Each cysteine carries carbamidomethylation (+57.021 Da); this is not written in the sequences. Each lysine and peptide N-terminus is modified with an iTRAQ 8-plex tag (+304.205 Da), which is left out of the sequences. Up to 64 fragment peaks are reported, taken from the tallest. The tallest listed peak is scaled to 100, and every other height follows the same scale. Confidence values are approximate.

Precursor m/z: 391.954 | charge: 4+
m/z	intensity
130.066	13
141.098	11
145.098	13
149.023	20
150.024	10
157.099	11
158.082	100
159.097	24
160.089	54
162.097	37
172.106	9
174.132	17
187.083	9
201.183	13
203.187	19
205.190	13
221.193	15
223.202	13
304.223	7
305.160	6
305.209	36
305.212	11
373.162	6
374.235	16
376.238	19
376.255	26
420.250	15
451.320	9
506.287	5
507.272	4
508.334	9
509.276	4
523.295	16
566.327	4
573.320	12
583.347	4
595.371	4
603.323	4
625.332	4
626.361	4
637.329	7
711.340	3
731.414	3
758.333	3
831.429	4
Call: AM(+15.99)NWM(+15.99)SGK
Probability: 90%
Modified residues: oxidation on M2 and oxidation on M5 | Chemical formula: C53[13C]14H109N17[15N]2O19S2 | Monoisotopic mass: 1563.7999 Da | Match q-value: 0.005 | Source protein: ATP-dependent 6-phosphofructokinase (PFKM, A0ABI8AH60) | Position in protein: 762-769 | Organism: Felis catus | Neutral mass: 1563.787 Da
Matched peaks: 305.212 [tag ion], 376.255 [b(1)], 451.320 [y(1)], 508.334 [y(2)], 523.295 [b(2)], 595.371 [y(3)], 637.329 [b(3)]

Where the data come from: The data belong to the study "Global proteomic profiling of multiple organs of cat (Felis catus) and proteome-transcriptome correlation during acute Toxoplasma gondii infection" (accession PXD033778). The sample is from Felis catus. Recorded for this sample: time: 7 days post-infection. Enzyme: trypsin. Data acquired on TripleTOF 5600.